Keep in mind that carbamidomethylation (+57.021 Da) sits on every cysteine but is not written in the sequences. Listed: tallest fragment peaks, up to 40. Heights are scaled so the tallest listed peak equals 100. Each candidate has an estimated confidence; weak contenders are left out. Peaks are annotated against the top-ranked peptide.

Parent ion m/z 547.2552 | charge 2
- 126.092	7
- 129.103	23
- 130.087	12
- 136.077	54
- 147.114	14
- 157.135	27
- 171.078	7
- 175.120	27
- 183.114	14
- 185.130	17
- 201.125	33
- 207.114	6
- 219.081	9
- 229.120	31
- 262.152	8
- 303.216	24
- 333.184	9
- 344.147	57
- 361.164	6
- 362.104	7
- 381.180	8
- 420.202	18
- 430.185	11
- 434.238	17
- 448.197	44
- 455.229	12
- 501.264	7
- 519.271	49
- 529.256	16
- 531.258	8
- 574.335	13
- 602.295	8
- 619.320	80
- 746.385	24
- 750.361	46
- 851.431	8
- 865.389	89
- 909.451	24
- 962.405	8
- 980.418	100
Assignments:
- y1, 175.120
- a2, 201.125
- b2, 229.120
- y2, 262.152
- b3, 344.147
- int. DDM, 362.104
- y4, 434.238
- y5-NH3, 531.258
- y6-NH3, 602.295
- y6, 619.320
- y7, 750.361
- y8, 865.389
- y9-H2O, 962.405
- y9, 980.418
Plausible peptides:
#1 IDDMANTASR: 0.99
Modified residues: none
Molecular formula: C42H72N14O18S
Monoisotopic mass: 1092.4870 Da
Matched intensity: 53%
Backbone bonds with an ion: 7 of 9
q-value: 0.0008

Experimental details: The biological source of the sample is Bombyx mori. Conditions of this sample: material: whole animal; time: egg, freshly laid (white); stage: egg. The enzyme used for digestion was trypsin. Fragmentation by HCD; spectra measured on Orbitrap Exploris 480.